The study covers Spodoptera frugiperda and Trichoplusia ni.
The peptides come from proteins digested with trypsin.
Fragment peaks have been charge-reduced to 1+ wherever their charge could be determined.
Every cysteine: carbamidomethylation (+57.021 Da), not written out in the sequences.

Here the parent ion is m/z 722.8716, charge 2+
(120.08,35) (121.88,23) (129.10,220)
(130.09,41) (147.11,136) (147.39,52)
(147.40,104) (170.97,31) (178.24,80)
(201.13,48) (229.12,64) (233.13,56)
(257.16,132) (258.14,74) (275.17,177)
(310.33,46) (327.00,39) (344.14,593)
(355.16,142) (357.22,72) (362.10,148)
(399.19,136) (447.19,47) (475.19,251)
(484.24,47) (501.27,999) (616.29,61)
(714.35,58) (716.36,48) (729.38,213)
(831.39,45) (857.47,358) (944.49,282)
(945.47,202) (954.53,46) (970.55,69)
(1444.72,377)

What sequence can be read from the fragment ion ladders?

A neutral mass of 1443.729 Da follows from the precursor at m/z 722.8716 with charge 2+.

y-ion series, C-terminus onward, starting at 19.018 (water plus a proton):
y1 147.11: +128.09 = K
y2 275.17: +128.06 = Q
y4 501.27: +226.10 = possibly E + P (order not shown)
y5 616.29: +115.02 = D
y6 729.38: +113.09 = L/I
y7 857.47: +128.09 = K
y8 970.55: +113.08 = L/I
From the last y ion up to MH+: 474.19 = a gap, left open

b ladder from the N-terminus, baseline proton = 1.007:
b2 229.12: +228.11 = possibly D + L/I, or E + V, or M + P (order not shown)
b3 344.14: +115.02 = D
b4 475.19: +131.05 = M
b6 716.36: +241.17 = possibly K + L/I (order not shown)
b8 944.49: +228.13 = possibly D + L/I, or E + V (order not shown)

Result: {228.11}DMLKLD{226.10}QK, incomplete where a mass is shown. Leu and Ile weigh the same, so both are written L.

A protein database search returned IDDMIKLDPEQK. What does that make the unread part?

228.11 Da is ID, whose residues add up to 228.111.
226.10 Da is PE, whose residues add up to 226.095.
Its calculated mass is 1443.728 Da, and the precursor gives 1443.729.

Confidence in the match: almost certain
Ion assignments:
- 501.27: y_4
- 344.14: b_3
- 857.47: y_7
- 944.49: b_8
- 475.19: b_4
- 129.10: y_1-18
- 729.38: y_6
- 275.17: y_2
- 362.10: DDM internal
- 355.16: PEQ internal
- 147.11: y_1
- 257.16: y_2-18
- 258.14: y_2-17
- 357.22: KLD internal
- 970.55: y_8
- 229.12: b_2
- 616.29: y_5
- 714.35: parent-17^2
- 716.36: b_6
- 201.13: a_2
- 484.24: y_4-17
- 447.19: a_4
- 130.09: y_1-17